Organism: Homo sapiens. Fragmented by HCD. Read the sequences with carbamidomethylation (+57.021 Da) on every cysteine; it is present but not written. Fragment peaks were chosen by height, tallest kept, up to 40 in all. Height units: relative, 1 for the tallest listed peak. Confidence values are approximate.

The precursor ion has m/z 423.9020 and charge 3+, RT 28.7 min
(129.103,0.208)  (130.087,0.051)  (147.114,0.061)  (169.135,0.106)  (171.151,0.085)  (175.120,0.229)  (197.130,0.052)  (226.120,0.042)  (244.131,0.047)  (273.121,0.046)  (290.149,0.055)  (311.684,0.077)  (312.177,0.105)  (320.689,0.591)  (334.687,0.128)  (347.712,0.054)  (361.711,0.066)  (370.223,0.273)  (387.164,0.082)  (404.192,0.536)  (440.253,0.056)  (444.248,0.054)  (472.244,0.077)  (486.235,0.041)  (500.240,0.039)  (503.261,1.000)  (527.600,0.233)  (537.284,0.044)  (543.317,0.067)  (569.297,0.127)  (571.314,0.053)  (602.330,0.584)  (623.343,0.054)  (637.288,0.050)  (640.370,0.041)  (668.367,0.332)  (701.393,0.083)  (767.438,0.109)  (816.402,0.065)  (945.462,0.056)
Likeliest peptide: PVKDEVVVNDR [0.99]
Modifications: none; Monoisotopic mass: 1268.6725 Da; Mass error: +9.2 ppm; Cleavages seen: 9 of 10; Protein's organism: Homo sapiens; Neutral mass: 1268.684 Da
Peak assignments: {"169.14": "a(2)", "175.12": "y(1)", "197.13": "b(2)", "244.13": "int(KD)", "273.12": "y(2)-NH3", "290.15": "y(2)", "334.69": "b(6)^2", "387.16": "y(3)-NH3", "404.19": "y(3)", "440.25": "b(4)", "472.24": "int(VKDE)", "486.24": "y(4)-NH3", "503.26": "y(4)", "537.28": "y(9)^2", "569.30": "b(5)", "602.33": "y(5)", "640.37": "a(6)", "668.37": "b(6)", "701.39": "y(6)", "767.44": "b(7)", "945.46": "y(8)"}